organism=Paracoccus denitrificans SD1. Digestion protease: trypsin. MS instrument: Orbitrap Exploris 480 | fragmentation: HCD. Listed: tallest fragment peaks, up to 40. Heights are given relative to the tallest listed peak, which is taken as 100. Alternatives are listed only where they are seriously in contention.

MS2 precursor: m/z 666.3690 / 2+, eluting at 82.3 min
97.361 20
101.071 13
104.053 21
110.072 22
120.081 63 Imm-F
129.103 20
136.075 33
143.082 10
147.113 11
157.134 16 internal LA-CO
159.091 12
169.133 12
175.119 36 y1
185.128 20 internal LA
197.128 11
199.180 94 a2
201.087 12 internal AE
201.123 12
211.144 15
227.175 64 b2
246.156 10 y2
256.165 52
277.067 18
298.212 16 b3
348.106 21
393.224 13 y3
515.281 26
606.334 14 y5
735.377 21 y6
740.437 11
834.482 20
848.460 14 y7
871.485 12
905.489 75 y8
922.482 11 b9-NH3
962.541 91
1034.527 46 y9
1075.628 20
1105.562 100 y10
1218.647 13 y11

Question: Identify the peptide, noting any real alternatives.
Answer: ILAEGLENVFAR
How sure: 99%
Probable second peptide in the scan: AALIGAANTLIFR/2 at m/z 665.89, with 143.082 (b2), 256.165 (b3), 834.482 (y7), 962.541 (y9), 1075.628 (y10)